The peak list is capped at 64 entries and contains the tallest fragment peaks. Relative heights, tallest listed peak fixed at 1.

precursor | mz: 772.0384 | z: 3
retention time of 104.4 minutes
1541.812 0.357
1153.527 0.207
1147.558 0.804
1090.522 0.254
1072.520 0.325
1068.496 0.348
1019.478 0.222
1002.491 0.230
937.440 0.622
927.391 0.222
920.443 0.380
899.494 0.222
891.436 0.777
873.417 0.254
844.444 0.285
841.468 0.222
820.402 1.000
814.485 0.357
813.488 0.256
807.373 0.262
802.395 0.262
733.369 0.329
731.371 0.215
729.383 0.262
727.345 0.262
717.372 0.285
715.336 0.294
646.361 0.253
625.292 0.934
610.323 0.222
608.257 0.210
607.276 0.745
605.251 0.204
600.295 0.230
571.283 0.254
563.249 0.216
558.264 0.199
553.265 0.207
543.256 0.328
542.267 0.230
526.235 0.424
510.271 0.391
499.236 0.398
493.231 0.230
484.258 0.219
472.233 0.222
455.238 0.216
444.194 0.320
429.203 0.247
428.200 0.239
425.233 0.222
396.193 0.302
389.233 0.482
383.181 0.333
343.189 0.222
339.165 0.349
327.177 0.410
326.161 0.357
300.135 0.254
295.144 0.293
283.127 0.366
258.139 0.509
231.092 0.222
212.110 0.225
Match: QGNPLDPNTMVGAQASSEQLEK
Chance of being right: 99%
Mods: none; Elemental formula: C95H156N28O37S; Share of listed intensity explained: 43%
Peaks accounted for:
| m/z | ion |
|---|---|
| 300.135 | b3 |
| 389.233 | y3 |
| 444.194 | internal PNTM |
| 493.231 | b5-NH3 |
| 510.271 | b5 |
| 543.256 | internal PNTMV |
| 607.276 | b6-H2O |
| 608.257 | b6-NH3 |
| 625.292 | b6 |
| 733.369 | y6 |
| 802.395 | y7-H2O |
| 820.402 | y7 |
| 873.417 | y8-H2O |
| 891.436 | y8 |
| 937.440 | b9 |
| 1002.491 | y9-NH3 |
| 1068.496 | b10 |
| 1072.520 | y10-H2O |
| 1090.522 | y10 |
| 1147.558 | y11 |

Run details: The protease here was trypsin. The measurements were made on TripleTOF 5600.